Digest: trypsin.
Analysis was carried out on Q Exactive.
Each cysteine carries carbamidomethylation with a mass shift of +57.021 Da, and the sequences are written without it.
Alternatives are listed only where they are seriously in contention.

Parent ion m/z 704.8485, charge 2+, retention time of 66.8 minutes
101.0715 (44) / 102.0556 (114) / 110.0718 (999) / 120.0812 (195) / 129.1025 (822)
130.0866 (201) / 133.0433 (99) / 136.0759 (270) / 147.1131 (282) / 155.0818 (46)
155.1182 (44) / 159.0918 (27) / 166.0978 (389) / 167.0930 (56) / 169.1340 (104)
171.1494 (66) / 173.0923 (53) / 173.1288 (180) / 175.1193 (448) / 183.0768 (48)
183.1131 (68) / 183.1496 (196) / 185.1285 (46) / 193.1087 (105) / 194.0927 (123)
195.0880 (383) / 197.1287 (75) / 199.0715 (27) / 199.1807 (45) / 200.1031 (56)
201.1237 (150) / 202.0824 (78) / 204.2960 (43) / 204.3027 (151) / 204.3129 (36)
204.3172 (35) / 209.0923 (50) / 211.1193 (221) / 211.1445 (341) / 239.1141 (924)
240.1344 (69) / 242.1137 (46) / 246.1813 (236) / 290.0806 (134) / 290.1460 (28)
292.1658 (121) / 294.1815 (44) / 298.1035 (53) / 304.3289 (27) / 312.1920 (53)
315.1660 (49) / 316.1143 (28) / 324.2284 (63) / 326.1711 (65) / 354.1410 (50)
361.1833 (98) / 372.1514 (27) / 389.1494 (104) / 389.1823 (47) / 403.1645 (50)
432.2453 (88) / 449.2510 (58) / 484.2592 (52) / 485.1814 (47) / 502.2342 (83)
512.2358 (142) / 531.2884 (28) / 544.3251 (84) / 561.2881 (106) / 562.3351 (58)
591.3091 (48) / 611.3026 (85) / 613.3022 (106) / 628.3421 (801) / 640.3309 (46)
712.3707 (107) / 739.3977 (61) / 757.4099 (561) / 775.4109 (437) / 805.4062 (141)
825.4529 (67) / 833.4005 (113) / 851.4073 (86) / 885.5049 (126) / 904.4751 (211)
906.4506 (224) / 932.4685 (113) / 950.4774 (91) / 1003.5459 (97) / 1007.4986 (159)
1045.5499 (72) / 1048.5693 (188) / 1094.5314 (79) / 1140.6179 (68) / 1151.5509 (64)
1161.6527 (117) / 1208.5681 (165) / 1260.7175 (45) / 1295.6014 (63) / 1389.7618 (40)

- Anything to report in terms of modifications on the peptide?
  None to report.

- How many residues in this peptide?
  14 residues in total.

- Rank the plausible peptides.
  LSGGSTMFPGIADR
Chance of being right: 0.99

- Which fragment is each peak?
  628.3421: y6, 175.1193: y1, 775.4109: y7, 906.4506: y8, 120.0812: imm. F, 173.1288: a2, 1208.5681: y12, 1007.4986: y9, 201.1237: b2, 361.1833: y3, 1094.5314: y10, 202.0824: SGG internal, 240.1344: b3-H2O, 183.1131: b2-H2O, 1151.5509: y11, 1295.6014: y13, 315.1660: b4, 531.2884: y5, 290.1460: y2

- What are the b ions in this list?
  b2 and b4.

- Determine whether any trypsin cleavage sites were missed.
  No site was missed.

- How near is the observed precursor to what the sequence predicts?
  The calculated m/z equals 704.8481; accordingly, the error equals +0.6 ppm.